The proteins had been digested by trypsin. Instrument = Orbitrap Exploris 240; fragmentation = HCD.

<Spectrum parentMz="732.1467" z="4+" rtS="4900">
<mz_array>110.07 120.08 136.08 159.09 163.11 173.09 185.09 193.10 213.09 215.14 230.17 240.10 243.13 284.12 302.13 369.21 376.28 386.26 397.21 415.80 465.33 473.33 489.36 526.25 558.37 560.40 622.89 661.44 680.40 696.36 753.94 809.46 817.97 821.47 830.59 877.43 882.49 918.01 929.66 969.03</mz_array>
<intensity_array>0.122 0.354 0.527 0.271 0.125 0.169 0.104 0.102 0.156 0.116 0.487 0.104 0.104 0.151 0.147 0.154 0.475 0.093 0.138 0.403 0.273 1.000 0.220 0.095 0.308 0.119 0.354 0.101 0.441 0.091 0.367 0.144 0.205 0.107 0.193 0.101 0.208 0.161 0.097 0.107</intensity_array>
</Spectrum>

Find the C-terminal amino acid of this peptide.
Lysine [K].

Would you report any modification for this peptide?
Yes, the peptide carries a TMT 6/10/11-plex tag on K19 and a TMT 6/10/11-plex tag on K21.

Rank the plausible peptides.
  ETAIELGYLTAEQFDEWVK[TMT6plex]PK[TMT6plex]: almost certain, 99%

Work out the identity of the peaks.
473.33 = y2; 136.08 = Y immonium; 230.17 = intact tag; 376.28 = y1; 680.40 = y7++; 415.80 = y3++; 753.94 = y8++; 120.08 = F immonium; 622.89 = y6++; 558.37 = y5++; 465.33 = y4++; 159.09 = W immonium; 882.49 = y10++; 817.97 = y9++; 830.59 = y3; 173.09 = internal TA; 918.01 = y11++; 213.09 = b2-H2O; 284.12 = b3-H2O; 302.13 = b3; 809.46 = y9-NH3++; 397.21 = b4-H2O; 215.14 = internal LT; 243.13 = internal IE; 877.43 = b8; 929.66 = y4; 526.25 = b5-H2O; 696.36 = b7-H2O

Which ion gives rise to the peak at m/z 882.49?
m/z 882.49 is labelled y10++, which refers to the last 10 residues (EQFDEWVKPK), charge 2+.